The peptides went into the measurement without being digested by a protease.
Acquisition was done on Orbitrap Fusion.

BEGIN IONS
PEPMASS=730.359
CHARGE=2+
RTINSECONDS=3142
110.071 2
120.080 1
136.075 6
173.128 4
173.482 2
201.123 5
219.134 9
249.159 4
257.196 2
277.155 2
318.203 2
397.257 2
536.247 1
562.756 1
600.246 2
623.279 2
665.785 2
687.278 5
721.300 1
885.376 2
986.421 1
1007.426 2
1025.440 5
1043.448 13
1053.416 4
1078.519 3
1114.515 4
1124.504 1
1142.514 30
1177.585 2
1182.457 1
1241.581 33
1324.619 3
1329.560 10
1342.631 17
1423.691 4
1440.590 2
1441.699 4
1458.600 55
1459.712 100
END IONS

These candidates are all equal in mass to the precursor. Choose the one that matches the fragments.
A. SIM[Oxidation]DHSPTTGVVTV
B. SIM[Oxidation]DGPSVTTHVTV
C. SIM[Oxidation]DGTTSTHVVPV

A

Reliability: 0.99
What each peak is: 110.071 immonium H, 173.128 a2, 201.123 b2, 219.134 y2, 318.203 y3, 536.247 b5-CH4SO, 562.756 b11-H2O²⁺, 600.246 b5, 623.279 b6-CH4SO, 687.278 b6, 885.376 b8, 986.421 b9, 1025.440 b10-H2O, 1043.448 b10, 1078.519 b11-CH4SO, 1114.515 a11, 1124.504 b11-H2O, 1142.514 b11, 1177.585 b12-CH4SO, 1241.581 b12, 1324.619 b13-H2O, 1342.631 b13, 1459.712 p